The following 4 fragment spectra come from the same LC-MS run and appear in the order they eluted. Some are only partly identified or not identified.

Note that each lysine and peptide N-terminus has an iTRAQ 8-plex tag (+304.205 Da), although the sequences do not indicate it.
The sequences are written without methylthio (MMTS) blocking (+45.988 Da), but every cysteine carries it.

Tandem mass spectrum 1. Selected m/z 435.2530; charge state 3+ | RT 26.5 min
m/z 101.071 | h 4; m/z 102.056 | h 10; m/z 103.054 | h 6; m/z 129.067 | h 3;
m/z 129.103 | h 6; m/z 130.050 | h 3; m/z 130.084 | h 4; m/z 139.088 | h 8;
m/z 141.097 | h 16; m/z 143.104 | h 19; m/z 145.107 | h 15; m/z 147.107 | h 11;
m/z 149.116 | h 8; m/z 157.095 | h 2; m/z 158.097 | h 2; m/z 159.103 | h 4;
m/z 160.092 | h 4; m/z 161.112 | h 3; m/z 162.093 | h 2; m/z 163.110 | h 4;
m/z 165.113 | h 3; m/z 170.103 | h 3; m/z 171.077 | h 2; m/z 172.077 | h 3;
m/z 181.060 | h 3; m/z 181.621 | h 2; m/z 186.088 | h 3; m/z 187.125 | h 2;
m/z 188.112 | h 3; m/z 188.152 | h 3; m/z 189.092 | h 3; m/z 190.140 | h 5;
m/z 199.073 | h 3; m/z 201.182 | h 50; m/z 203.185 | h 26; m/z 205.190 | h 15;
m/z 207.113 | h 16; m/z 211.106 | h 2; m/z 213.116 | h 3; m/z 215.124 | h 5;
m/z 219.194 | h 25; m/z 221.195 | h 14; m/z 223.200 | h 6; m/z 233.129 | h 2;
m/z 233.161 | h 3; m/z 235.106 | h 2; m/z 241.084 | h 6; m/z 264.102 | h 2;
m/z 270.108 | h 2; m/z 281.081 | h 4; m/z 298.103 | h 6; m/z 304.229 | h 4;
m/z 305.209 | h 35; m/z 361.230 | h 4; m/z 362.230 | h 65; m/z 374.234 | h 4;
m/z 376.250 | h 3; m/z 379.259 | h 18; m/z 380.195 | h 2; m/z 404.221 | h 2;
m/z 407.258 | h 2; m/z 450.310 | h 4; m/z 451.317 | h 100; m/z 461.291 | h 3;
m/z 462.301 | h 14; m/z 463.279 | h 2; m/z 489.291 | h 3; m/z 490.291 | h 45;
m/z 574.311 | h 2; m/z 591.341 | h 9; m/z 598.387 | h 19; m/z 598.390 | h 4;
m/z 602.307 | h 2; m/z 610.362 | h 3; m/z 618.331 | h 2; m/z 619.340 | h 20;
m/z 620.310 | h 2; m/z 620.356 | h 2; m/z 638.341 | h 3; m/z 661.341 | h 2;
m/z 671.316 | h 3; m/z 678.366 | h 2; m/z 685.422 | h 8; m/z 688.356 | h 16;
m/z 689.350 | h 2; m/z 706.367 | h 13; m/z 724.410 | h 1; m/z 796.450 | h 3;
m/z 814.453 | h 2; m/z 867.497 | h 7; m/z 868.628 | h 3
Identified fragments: none made
Rank 1: no confident match
Measured neutral mass: 1302.737 Da

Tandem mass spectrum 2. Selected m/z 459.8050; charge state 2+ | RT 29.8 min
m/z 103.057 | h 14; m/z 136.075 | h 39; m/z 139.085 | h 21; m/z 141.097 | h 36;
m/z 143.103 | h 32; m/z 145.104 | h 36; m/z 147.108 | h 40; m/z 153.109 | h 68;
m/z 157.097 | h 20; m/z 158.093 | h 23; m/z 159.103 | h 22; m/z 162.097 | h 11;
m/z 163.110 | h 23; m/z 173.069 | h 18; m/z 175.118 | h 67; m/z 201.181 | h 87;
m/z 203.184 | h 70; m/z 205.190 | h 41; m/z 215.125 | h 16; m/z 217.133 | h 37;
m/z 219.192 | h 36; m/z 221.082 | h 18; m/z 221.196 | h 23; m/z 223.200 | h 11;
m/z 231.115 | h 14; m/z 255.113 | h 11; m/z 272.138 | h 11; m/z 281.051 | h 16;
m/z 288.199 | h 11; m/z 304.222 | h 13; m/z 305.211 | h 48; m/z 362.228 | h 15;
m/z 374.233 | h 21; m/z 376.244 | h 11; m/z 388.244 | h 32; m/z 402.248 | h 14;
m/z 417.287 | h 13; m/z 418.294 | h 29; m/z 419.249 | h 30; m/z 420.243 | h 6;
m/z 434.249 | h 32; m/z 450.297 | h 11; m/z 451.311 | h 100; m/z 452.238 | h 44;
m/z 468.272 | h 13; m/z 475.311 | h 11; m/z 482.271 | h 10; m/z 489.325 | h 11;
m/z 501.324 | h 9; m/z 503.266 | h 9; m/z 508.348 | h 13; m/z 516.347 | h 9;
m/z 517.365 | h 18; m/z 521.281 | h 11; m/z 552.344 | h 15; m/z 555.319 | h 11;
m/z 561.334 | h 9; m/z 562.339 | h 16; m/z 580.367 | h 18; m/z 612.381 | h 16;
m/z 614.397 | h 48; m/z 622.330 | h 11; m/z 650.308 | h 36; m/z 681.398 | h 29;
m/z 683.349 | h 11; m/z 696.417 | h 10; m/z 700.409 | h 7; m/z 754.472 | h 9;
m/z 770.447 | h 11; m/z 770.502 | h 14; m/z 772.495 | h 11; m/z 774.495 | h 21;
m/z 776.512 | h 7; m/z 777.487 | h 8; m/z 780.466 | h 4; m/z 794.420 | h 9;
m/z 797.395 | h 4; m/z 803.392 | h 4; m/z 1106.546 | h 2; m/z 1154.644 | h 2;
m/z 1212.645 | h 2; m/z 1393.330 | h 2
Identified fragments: none made
Rank 1: no confident match
Measured neutral mass: 917.595 Da

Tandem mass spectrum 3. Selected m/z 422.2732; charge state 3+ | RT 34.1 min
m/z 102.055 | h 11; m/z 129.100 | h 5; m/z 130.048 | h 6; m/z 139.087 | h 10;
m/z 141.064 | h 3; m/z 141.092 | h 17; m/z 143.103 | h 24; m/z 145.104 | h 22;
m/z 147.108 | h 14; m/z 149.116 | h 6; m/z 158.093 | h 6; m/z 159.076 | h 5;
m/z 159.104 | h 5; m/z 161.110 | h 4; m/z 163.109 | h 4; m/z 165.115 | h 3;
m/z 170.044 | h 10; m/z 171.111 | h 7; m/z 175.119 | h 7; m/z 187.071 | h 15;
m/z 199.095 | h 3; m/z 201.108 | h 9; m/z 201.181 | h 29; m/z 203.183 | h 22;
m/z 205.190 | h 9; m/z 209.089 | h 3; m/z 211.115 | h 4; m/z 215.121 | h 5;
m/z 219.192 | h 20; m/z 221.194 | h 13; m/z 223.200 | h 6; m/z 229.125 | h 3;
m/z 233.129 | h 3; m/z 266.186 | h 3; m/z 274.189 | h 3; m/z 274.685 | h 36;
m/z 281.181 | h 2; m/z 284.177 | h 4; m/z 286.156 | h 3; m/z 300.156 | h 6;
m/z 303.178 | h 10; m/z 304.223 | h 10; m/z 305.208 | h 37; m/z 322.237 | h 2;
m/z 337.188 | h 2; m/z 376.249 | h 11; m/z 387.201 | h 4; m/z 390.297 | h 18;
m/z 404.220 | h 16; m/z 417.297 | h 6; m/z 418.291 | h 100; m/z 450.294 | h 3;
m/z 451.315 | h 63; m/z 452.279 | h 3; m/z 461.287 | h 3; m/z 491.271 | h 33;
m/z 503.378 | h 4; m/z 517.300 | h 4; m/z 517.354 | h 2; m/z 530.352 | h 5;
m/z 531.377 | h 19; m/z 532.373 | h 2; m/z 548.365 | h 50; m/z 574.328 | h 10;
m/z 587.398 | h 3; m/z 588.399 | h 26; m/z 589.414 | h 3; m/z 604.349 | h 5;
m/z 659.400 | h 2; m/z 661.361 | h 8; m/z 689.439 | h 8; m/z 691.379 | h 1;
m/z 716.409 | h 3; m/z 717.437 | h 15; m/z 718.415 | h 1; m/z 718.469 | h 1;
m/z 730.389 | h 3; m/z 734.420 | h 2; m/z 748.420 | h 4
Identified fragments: none made
Rank 1: unassigned
Measured neutral mass: 1263.798 Da

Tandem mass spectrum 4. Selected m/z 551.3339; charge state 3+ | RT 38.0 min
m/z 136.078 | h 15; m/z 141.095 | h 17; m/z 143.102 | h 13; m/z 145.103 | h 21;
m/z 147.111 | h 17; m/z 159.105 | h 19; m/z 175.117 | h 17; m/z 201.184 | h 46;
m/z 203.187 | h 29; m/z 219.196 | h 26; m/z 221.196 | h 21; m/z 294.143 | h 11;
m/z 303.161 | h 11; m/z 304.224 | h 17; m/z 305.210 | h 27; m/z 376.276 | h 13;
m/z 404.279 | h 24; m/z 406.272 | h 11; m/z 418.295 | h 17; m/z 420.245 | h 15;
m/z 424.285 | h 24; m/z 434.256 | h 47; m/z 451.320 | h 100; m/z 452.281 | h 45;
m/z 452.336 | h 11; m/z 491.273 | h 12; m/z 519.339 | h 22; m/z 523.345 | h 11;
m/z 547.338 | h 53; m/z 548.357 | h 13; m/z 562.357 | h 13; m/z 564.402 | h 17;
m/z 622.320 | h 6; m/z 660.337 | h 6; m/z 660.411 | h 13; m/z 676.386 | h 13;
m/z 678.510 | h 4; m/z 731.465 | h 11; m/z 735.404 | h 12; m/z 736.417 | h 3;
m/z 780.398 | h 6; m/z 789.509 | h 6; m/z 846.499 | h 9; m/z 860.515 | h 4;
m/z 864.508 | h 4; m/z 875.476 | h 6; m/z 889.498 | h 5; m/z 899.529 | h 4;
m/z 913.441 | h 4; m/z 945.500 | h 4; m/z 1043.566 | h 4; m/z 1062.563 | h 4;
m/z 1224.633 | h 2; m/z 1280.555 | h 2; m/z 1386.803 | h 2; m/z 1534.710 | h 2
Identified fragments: y1 (451.320), y2 (564.402), b1 (434.256), b2 (547.338), b3 (660.411), b4 (731.465), b5 (846.499), a2 (519.339)
Rank 1: ELLADQNLK - very likely
Modified residues: only the fixed ones
Cleavages seen: 7 of 8
Protein: Ribosomal RNA processing protein 1 homolog B (RRP1B, Q14684)
Measured neutral mass: 1650.980 Da

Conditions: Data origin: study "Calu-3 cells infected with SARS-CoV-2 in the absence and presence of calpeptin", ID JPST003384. Sample species: Homo sapiens. The protein sample was treated with trypsin for digestion. Spectrometer: TripleTOF 5600.